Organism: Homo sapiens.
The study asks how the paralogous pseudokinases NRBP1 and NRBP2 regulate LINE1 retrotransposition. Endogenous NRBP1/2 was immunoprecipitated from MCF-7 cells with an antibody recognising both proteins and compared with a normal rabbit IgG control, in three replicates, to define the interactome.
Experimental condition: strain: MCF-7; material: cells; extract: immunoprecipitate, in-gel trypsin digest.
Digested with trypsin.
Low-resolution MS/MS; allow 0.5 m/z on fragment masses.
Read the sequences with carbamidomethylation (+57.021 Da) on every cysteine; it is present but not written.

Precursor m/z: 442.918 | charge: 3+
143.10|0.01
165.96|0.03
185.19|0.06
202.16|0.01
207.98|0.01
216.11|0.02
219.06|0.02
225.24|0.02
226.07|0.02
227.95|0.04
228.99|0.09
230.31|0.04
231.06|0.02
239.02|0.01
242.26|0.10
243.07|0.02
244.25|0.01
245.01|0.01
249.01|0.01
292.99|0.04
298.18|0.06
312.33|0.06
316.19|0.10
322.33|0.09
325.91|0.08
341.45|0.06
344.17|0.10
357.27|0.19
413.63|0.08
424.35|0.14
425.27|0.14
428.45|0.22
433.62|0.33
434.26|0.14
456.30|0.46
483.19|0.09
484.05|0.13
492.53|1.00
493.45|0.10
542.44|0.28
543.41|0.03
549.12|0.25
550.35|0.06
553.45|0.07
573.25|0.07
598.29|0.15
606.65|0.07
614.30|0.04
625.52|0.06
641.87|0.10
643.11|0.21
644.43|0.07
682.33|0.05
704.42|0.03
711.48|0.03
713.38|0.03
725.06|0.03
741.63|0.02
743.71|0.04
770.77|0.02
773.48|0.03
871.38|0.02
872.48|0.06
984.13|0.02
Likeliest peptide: ALGTAADLGTLAPR
Confidence: uncertain, 55%
Other candidates: ERLANELSGLPK (outside chance, 10%)
More than one sequence is compatible with the scan.
Measured neutral mass: 1325.732 Da
Ion assignments (first sequence): 185.19 (b2), 228.99 (y4(2+)), 242.26 (b3), 357.27 (b8(2+)), 456.30 (y4), 484.05 (b11-18(2+) or y10-18(2+)), 492.53 (b11(2+) or y10(2+)), 614.30 (y6), 713.38 (b8)